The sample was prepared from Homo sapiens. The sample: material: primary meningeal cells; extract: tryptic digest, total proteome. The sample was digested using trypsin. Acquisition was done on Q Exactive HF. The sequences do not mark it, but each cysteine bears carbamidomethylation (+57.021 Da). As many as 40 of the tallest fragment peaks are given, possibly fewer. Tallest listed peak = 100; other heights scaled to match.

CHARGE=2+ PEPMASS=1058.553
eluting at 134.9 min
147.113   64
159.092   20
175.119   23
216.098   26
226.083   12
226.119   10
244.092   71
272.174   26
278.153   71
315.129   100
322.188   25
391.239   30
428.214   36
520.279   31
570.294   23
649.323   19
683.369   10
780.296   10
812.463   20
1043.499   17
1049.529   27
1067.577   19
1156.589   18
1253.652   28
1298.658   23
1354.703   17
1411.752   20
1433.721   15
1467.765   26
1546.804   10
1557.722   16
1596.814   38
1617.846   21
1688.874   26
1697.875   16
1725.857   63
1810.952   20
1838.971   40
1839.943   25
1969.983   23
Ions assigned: 147.11 y1, 216.10 a2, 226.08 b2-H2O, 244.09 b2, 278.15 y2, 315.13 b3, 391.24 y3, 428.21 b4, 520.28 y4, 570.29 b6, 649.32 y5, 683.37 b7, 1049.53 y9, 1067.58 b10, 1253.65 b12, 1354.70 b13, 1433.72 y12, 1467.77 b14, 1546.80 y13, 1596.81 b15, 1617.85 y14, 1688.87 y15, 1697.88 a16, 1725.86 b16, 1810.95 a17, 1838.97 b17, 1969.98 b18
Top candidate: NEALAALLRDGETLEELMK
Confidence in the match: high
PTMs: none
Molecular formula: C90H154N24O32S
Theoretical neutral mass: 2115.0882 Da
Backbone bonds with an ion: 14 of 18
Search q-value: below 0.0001
Residues the ladder does not order: N1-E2, L8-D10, G11-E12